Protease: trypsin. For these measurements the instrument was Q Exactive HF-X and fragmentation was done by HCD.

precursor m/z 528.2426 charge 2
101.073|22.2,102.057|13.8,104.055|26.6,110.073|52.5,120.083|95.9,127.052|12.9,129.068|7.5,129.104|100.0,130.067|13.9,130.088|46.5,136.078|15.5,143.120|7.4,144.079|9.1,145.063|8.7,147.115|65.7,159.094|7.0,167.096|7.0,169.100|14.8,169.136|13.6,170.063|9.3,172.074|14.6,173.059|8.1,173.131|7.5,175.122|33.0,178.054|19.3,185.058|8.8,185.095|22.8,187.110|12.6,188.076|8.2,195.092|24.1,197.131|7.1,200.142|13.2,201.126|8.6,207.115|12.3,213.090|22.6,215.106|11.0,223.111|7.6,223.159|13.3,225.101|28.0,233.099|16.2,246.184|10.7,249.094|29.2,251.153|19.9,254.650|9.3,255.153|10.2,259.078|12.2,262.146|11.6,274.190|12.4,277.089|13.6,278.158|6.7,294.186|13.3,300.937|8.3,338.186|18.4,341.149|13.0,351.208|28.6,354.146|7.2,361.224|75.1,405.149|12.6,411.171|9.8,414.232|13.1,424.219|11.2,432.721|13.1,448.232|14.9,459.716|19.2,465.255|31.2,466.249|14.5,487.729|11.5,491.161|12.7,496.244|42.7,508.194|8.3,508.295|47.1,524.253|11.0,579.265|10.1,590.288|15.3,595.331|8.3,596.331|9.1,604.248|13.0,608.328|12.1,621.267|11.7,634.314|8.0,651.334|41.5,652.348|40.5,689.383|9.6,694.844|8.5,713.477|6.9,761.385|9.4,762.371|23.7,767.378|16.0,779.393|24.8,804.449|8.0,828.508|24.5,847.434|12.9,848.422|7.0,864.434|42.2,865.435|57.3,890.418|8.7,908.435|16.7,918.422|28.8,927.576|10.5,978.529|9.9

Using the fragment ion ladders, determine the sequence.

Since the precursor at m/z 528.2426 has charge 2+, its neutral mass is 1054.471 Da.

The y ladder begins at 19.018 (water plus a proton) and is read from the C-terminus:
y1 147.115: +128.097 = K
y2 294.186: +147.071 = F
y3 351.208: +57.022 = G
y4 465.255: +114.047 = N
y5 651.334: +186.079 = W
y6 779.393: +128.059 = Q
y7 908.435: +129.042 = E
Taking the last y ion from MH+ leaves 147.04 = M(+15.99)

b series, read from the N-terminus, starting from a proton (1.007):
b2 277.089: +276.082 = possibly E + M(+15.99)
b3 405.149: +128.060 = Q

The peptide that matches is M[Oxidation]EQWNGFK, with a calculated mass of 1054.454 Da.

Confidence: 0.99
Assignments:
imm. Q: 101.073
imm. E: 102.057
imm. M: 104.055
imm. F: 120.083
y1-H2O: 129.104
y1-NH3: 130.088
y1: 147.115
imm. W: 159.094
b2-CH4SO: 213.090
a2: 249.094
b2-H2O: 259.078
b2: 277.089
y2: 294.186
b3-CH4SO: 341.149
y3: 351.208
b3: 405.149
y4: 465.255
p-CH4SO^2: 496.244
y5: 651.334
y6-NH3: 762.371
y6: 779.393
y7: 908.435